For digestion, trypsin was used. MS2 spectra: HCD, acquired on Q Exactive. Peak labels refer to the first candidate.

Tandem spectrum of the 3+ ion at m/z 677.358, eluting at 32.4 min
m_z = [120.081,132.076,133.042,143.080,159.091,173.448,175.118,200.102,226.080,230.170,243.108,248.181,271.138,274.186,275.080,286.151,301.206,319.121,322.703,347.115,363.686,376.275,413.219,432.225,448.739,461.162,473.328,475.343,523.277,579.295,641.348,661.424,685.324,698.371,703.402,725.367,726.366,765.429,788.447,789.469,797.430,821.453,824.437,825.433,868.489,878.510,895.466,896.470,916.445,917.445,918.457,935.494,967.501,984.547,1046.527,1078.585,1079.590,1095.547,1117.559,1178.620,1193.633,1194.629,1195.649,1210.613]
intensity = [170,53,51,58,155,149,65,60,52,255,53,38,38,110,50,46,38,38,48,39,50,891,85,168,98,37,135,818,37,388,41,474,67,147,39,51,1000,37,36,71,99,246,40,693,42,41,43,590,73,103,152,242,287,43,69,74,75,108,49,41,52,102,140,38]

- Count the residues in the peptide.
  Residues: 13.

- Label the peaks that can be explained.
  * 376.275 = y1
* 475.343 = y2
* 661.424 = y3
* 821.453 = y4
* 935.494 = y5
* 432.225 = b2
* 579.295 = b3
* 726.366 = b4
* 825.433 = b5
* 896.470 = b6
* 967.501 = b7
* 322.703 = y3-NH3(2+)
* 1046.527 = y6-NH3
* 1117.559 = y7-NH3
* 698.371 = a4
* 143.080 = internal AA
* 200.102 = internal AQ
* 243.108 = internal QN
* 271.138 = internal AAQ
* 275.080 = internal NC(cam)
* 319.121 = internal C(cam)W-CO
* 347.115 = internal C(cam)W
* 461.162 = internal NC(cam)W
* 120.081 = F immonium
* 133.042 = C(cam) immonium
* 159.091 = W immonium
* 230.170 = tag ion

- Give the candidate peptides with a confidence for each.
  (tmt)-SDFFVAAQNC(cam)WVK(tmt)
Confidence in the match: confident, 99%

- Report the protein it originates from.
  Triosephosphate isomerase, cytosolic (CTIMC, P48491), residues 58 to 70.

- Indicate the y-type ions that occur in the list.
  y1, y2, y3, y4 and y5.

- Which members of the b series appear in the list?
  b2, b3, b4, b5, b6 and b7.